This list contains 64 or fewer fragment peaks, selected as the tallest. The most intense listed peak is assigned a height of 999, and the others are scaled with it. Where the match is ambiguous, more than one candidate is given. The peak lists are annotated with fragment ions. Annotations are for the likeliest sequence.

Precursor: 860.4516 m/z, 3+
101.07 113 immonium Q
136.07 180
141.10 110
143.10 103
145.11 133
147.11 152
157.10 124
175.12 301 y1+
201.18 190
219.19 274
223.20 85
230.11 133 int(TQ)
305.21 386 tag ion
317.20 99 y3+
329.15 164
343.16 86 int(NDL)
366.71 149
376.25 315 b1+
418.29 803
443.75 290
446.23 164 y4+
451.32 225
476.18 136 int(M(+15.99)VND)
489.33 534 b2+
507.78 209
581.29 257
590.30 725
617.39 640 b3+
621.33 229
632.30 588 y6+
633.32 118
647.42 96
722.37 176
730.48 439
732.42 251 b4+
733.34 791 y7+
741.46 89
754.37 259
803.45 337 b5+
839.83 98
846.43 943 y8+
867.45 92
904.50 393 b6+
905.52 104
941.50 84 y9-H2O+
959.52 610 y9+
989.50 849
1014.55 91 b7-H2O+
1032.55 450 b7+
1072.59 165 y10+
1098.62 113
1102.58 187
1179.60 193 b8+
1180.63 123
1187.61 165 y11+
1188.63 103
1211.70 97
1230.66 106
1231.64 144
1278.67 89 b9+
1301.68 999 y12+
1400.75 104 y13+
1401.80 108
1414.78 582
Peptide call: (+304.21)-ALQDATQM(+15.99)VNDLLLTGEEAAR
P(correct): 99%
Lower-ranked matches: none close
Formula: C101[13C]7H183N30[15N]O39S
Precursor mass error: +4.4 ppm
Matched intensity: 53%
Bonds covered: 18 of 20
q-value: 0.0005
Protein: Uncharacterized protein (PHATRDRAFT_50517, B7GEC6)
Organism: Phaeodactylum tricornutum
Precursor neutral mass: 2578.333 Da

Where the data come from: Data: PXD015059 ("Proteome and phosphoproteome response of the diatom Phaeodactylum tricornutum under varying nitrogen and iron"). Derived from Phaeodactylum tricornutum. The diatom Phaeodactylum tricornutum was grown under varying iron levels over a diel cycle, or under short-term nitrogen changes with different nitrogen sources. The proteome and phosphoproteome were profiled with iTRAQ labelling to find phosphorylation changes tied to nutrient status. Sample conditions: material: cells. Protease: trypsin. Analysis was carried out on LTQ Orbitrap Velos.